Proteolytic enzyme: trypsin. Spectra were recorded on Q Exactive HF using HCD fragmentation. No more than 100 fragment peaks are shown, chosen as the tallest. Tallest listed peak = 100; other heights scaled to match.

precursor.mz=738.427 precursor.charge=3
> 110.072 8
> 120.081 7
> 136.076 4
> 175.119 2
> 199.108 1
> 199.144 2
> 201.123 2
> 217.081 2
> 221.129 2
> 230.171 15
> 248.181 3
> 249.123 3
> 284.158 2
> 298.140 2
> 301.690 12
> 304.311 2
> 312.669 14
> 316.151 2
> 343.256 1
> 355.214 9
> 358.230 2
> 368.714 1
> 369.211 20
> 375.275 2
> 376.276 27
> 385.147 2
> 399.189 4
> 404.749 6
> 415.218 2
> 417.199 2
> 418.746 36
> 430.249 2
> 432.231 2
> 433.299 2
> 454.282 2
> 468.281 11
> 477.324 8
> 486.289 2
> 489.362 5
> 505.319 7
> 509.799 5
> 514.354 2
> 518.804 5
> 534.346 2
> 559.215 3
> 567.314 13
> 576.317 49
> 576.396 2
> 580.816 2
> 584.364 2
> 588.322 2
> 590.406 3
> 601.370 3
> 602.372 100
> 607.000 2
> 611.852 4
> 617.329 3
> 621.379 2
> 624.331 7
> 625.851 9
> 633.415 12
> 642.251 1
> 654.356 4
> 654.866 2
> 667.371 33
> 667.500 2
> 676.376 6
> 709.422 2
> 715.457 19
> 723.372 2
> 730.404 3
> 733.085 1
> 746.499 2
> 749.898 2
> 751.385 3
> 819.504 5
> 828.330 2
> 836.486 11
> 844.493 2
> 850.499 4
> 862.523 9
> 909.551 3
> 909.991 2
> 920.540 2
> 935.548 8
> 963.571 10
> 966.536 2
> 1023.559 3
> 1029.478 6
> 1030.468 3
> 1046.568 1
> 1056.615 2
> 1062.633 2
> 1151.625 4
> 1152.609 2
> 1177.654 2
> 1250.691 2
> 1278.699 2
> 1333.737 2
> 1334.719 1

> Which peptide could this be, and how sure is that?
(tmt)-EAHGIVVTDVTFLPEK(tmt)
Conf.: almost certain

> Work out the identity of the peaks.
| m/z | ion |
|---|---|
| 110.072 | Imm-H |
| 120.081 | Imm-F |
| 199.144 | internal VV |
| 201.123 | internal VT |
| 217.081 | internal TD |
| 221.129 | internal TF-28 |
| 230.171 | intact tag |
| 249.123 | internal TF |
| 284.158 | b3^2 |
| 298.140 | internal VTD-18 |
| 301.690 | y3^2 |
| 312.669 | b4^2 |
| 316.151 | internal VTD |
| 358.230 | y4^2 |
| 369.211 | b5^2 |
| 376.276 | y1 |
| 415.218 | internal VVTD |
| 417.199 | internal TDVT |
| 418.746 | b6^2 |
| 430.249 | b2 |
| 468.281 | b7^2 |
| 505.319 | y2 |
| 509.799 | b8-18^2 |
| 518.804 | b8^2 |
| 567.314 | b3 |
| 576.317 | b9^2 |
| 584.364 | y3-18 |
| 602.372 | y3 |
| 624.331 | b4 |
| 625.851 | b10^2 |
| 667.371 | b11-18^2 |
| 676.376 | b11^2 |
| 715.457 | y4 |
| 836.486 | b6 |
| 862.523 | y5 |
| 935.548 | b7 |
| 963.571 | y6 |
| 1062.633 | y7 |
| 1151.625 | b9 |
| 1250.691 | b10 |
| 1333.737 | b11-18 |

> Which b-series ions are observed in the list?
b2, b3, b4, b5, b6, b7, b8, b9, b10 and b11.

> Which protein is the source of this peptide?
Guanine nucleotide-exchange factor SEC12 (Preb, Q9WTV0), residues 340 to 355.

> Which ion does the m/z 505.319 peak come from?
The ion at m/z 505.319 is y2, corresponding to the last 2 residues (EK), charge 1+.